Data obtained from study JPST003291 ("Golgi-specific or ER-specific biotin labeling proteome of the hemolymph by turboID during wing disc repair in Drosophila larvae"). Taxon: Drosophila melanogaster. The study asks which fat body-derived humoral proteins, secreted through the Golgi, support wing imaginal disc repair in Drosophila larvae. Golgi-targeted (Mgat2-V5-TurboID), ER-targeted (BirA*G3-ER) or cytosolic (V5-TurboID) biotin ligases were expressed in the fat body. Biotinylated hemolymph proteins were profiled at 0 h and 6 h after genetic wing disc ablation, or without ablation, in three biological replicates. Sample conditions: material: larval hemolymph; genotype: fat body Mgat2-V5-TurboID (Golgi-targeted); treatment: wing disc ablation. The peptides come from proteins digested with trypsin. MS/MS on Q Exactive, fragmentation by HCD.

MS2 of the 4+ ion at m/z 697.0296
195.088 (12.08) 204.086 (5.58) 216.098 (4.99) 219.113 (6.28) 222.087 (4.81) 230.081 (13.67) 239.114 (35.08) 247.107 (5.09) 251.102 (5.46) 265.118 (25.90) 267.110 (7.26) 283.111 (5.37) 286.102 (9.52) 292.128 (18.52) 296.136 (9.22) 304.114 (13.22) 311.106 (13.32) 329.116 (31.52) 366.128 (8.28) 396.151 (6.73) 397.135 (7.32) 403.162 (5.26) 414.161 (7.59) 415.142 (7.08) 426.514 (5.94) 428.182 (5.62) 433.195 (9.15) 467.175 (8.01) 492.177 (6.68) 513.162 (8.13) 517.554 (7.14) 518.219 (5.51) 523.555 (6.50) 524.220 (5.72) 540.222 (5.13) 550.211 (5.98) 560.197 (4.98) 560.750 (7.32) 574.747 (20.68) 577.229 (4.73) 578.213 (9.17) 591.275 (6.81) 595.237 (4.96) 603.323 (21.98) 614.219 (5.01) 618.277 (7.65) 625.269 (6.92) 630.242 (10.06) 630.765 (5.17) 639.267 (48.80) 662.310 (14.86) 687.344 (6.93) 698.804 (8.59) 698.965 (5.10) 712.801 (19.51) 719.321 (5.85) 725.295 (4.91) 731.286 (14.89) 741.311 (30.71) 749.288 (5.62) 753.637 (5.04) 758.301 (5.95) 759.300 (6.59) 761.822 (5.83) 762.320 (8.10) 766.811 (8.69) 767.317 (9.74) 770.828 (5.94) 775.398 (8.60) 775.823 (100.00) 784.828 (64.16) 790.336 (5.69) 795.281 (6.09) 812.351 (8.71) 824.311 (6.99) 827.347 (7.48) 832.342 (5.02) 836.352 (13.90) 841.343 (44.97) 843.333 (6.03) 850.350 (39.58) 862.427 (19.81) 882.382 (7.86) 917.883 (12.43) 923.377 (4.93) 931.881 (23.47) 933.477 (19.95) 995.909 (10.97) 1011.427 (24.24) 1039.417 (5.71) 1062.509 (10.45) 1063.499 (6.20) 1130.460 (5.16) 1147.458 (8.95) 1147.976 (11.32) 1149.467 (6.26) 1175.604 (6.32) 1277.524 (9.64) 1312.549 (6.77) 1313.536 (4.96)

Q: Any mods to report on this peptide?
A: Affirmative: oxidation on M22.

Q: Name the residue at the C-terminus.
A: Tyrosine, Y.

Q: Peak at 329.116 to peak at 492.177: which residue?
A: The two peaks differ by 163.061; this matches tyrosine (Y), residue mass 163.063.

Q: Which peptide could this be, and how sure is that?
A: THGHGQTYEHEFGSMYQTSDYM[+15.9949]Y
Posterior probability: 99%

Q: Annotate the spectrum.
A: 195.088 (internal-HG), 239.114 (b2), 265.118 (y2-CH4SO), 267.110 (internal-EH), 286.102 (internal-TSD-H2O), 292.128 (internal-YQ), 296.136 (b3), 304.114 (internal-TSD), 311.106 (y2-H2O), 329.116 (y2), 366.128 (internal-SDY), 396.151 (internal-EHE), 426.514 (b11+++), 428.182 (y3-CH4SO), 433.195 (b4), 467.175 (internal-TSDY), 492.177 (y3), 513.162 (internal-SDYM[+15.9949]), 523.555 (b14+++), 524.220 (internal-MYQT), 574.747 (b10++), 618.277 (b6), 630.242 (y5-CH4SO), 639.267 (b11++), 712.801 (b12++), 719.321 (b7), 731.286 (y6-CH4SO), 741.311 (b13++), 775.823 (b14-H2O++), 784.828 (b14++), 795.281 (y6), 841.343 (b15-H2O++), 850.350 (b15++), 882.382 (b8), 923.377 (b16-NH3++), 931.881 (b16++), 995.909 (b17++), 1011.427 (b9), 1147.458 (b20++), 1277.524 (b11)

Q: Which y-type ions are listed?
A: y2, y3 and y6.

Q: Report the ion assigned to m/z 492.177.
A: The ion at m/z 492.177 is y3, corresponding to the last 3 residues (YMY), charge 1+.

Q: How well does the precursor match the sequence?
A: From the calculated m/z, 697.0287, an error of +1.3 ppm follows.